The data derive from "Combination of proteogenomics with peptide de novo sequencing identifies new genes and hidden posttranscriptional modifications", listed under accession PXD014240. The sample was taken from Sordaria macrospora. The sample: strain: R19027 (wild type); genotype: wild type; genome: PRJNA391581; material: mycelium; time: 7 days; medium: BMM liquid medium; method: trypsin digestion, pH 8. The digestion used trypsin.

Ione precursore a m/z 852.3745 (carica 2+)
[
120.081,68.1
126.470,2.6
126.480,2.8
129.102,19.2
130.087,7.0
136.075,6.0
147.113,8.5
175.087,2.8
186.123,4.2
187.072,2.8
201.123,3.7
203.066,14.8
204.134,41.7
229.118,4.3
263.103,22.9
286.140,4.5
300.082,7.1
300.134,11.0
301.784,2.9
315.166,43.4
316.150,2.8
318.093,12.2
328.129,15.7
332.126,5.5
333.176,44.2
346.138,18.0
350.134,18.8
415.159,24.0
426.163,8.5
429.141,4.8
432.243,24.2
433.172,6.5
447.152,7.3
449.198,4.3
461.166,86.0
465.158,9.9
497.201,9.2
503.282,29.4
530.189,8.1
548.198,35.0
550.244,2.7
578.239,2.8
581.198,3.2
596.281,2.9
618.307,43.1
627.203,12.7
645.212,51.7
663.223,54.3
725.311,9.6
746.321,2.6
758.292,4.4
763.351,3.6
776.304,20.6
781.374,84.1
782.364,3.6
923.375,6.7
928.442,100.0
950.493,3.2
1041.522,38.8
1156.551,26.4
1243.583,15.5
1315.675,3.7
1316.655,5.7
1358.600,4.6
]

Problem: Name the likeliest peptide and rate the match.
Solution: [Gln->pyro-Glu]-QSFDSDLFYDAVEGK
ID confidence: 0.99
Could also be: none found

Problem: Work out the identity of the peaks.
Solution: 147.113 y1+; 204.134 y2+; 333.176 y3+; 432.243 y4+; 503.282 y5+; 618.307 y6+; 781.374 y7+; 928.442 y8+; 1041.522 y9+; 1156.551 y10+; 1243.583 y11+; 1358.600 y12+; 346.138 b3+; 461.166 b4+; 548.198 b5+; 663.223 b6+; 776.304 b7+; 923.375 b8+; 129.102 y1-H2O+; 130.087 y1-NH3+; 186.123 y2-H2O+; 315.166 y3-H2O+; 316.150 y3-NH3+; 328.129 b3-H2O+; 530.189 b5-H2O+; 645.212 b6-H2O+; 758.292 b7-H2O+; 433.172 a4+; 187.072 internal DA; 201.123 internal DL-CO; 203.066 internal DS; 229.118 internal DL; 263.103 internal FD; 286.140 internal DAV; 300.082 internal DSD-H2O; 318.093 internal DSD; 332.126 internal SFD-H2O; 350.134 internal SFD; 426.163 internal FYD; 465.158 internal FDSD; 497.201 internal FYDA; 120.081 imm F; 136.075 imm Y

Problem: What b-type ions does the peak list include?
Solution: b3, b4, b5, b6, b7 and b8.

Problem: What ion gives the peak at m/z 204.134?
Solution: For m/z 204.134, the assignment is y2+: the last 2 residues (GK), charge 1+.

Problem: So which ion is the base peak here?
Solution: The peak at m/z 928.442 comes from y8+, that is, the last 8 residues (FYDAVEGK), charge 1+.